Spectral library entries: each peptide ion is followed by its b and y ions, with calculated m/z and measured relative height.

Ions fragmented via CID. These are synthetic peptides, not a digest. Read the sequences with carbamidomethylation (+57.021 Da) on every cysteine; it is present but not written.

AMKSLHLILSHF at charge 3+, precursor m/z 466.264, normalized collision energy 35
166.086 14 y1
203.085 5 b2
266.152 3 b5²⁺
303.145 6 y2
331.180 10 b3
334.681 35 b6²⁺
365.218 8 y6²⁺
390.177 13 y3
391.223 65 b7²⁺
418.212 8 b4
433.748 98 y7²⁺
447.765 100 b8²⁺
490.290 5 y8²⁺
503.261 19 y4
504.307 8 b9²⁺
531.296 3 b5
533.806 19 y9²⁺
547.823 17 b10²⁺
597.853 36 y10²⁺
616.345 59 y5
663.374 8 y11²⁺
668.355 16 b6
729.429 16 y6
781.439 8 b7

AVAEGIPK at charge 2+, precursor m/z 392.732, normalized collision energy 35
171.113 25 b2
242.150 2 b3
244.166 11 y2
307.679 2 y6²⁺
357.250 3 y3
371.193 3 b4
414.271 5 y4
541.298 10 b6
543.314 7 y5
614.351 100 y6
638.351 1 b7

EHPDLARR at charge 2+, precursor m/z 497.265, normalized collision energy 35
175.119 7 y1
258.174 2 y4²⁺
267.109 11 b2
315.688 2 y5²⁺
364.162 36 b3
402.257 2 y3
410.209 1 b7²⁺
432.744 100 y7²⁺
479.188 31 b4
515.341 23 y4
592.273 1 b5
630.368 4 y5
663.310 4 b6
727.421 22 y6
819.411 8 b7

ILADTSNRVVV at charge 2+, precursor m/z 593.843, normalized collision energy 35
217.155 5 y2
227.175 3 b2
298.213 1 b3
316.223 1 y3
413.239 3 b4
436.235 3 b8²⁺
472.324 10 y4
480.759 2 y9²⁺
485.769 45 b9²⁺
514.287 3 b5
535.304 100 b10²⁺
537.301 2 y10²⁺
673.399 3 y6
774.447 3 y7
871.463 4 b8
889.474 4 y8
960.511 12 y9
970.532 25 b9
1069.600 3 b10

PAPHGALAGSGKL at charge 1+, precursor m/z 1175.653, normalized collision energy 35
460.230 2 b5
461.272 2 y5
531.267 5 b6
532.309 3 y6
644.352 13 b7
645.393 6 y7
715.389 23 b8
772.410 8 b9
773.452 18 y9
859.442 12 b10
910.510 6 y10
916.464 13 b11
1007.563 100 y11
1044.558 55 b12
1078.600 5 y12

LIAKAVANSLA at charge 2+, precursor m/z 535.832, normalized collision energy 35
203.139 2 y2
227.175 6 b2
290.171 4 y3
298.213 2 b3
391.250 2 b8²⁺
404.214 8 y4
422.748 1 y9²⁺
426.307 12 b4
434.766 21 b9²⁺
475.251 13 y5
479.290 1 y10²⁺
491.308 100 b10²⁺
497.345 3 b5
574.320 2 y6
596.413 23 b6
645.357 2 y7
667.450 17 b7
773.452 2 y8
781.493 18 b8
844.489 14 y9
868.525 28 b9

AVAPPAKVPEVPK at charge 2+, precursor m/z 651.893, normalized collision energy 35
244.166 12 y2
343.234 5 y3
482.795 4 y9²⁺
530.313 2 b11²⁺
531.321 100 y10²⁺
566.840 31 y11²⁺
569.329 5 y5
616.374 1 y12²⁺
635.388 2 b7
668.398 2 y6
734.456 5 b8
796.493 1 y7
960.551 8 b10
964.583 7 y9
1059.620 22 b11
1061.635 8 y10
1132.672 1 y11